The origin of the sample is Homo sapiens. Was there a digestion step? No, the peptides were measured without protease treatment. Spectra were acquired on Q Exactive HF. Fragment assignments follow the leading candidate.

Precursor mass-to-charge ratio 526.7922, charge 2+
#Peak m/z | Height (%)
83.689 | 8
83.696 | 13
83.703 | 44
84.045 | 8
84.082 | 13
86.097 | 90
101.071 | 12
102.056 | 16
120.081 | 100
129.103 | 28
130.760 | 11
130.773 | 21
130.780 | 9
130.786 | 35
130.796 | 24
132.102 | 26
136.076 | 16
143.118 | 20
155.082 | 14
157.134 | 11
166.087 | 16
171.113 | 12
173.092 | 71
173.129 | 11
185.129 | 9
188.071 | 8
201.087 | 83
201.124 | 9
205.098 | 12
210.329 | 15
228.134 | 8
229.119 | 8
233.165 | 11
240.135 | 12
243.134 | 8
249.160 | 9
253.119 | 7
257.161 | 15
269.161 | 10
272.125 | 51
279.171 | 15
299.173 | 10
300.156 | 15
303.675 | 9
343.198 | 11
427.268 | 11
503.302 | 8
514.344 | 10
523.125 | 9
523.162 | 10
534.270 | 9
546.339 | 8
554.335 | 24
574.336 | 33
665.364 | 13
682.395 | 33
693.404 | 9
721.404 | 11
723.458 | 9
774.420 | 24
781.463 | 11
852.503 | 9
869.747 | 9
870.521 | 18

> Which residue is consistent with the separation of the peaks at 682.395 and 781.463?
The gap equals 99.068 and corresponds to valine (V), which has a residue mass of 99.068.

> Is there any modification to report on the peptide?
No, nothing to report.

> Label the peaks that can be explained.
84.045 -> immonium E-H2O; 84.082 -> immonium K-NH3; 86.097 -> immonium L/I; 101.071 -> immonium Q; 102.056 -> immonium E; 120.081 -> immonium F; 132.102 -> y1; 143.118 -> AV-CO internal; 171.113 -> AV internal; 173.092 -> a2; 201.087 -> b2; 228.134 -> VQ internal; 257.161 -> QK internal; 269.161 -> y4-NH3²⁺; 272.125 -> b3; 279.171 -> y2; 299.173 -> AVQ internal; 300.156 -> EAV internal; 427.268 -> AVQK internal; 503.302 -> VQKF internal; 554.335 -> y4; 665.364 -> y5-NH3; 682.395 -> y5; 774.420 -> b7; 781.463 -> y6; 852.503 -> y7

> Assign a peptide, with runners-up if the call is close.
1) AEAVQKFFL: 99%

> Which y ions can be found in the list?
y1, y2, y4, y5, y6 and y7.